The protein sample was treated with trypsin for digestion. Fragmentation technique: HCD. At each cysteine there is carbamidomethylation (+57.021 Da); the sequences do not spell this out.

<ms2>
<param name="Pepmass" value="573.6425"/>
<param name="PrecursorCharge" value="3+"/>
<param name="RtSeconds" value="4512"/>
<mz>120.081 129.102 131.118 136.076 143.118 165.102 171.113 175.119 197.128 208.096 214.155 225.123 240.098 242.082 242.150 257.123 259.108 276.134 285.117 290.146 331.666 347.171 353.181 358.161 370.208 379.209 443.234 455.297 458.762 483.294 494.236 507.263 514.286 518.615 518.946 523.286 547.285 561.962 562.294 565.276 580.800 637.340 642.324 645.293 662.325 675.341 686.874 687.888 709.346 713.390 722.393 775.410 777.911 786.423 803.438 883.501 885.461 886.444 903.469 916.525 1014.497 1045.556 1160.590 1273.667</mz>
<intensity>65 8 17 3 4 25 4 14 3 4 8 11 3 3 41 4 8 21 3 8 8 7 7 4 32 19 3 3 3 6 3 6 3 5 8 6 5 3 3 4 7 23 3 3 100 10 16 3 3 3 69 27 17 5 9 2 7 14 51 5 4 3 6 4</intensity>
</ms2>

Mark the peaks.
175.12: y1 +R; 290.15: y2 +D; 547.29: y4 +KE; 675.34: y5 +Q; 803.44: y6 +K; 916.53: y7 +L; 458.76: y7^2; 1045.56: y8 +E; 523.29: y8^2; 1160.59: y9 +D; 580.80: y9^2; 1273.67: y10 +L; 637.34: y10^2; 686.87: y11^2 +V; 722.39: y12^2 +A; 786.42: y13^2 +Q; 276.13: b2 +FQ; 347.17: b3 +A; 713.39: y12-H2O^2; 777.91: y13-NH3^2; 259.11: b2-NH3; 143.12: int(AV-CO); 171.11: int(AV); 358.16: int(LDE); 120.08: immonium F

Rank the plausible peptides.
FQAVLDELKQKEDR (99%)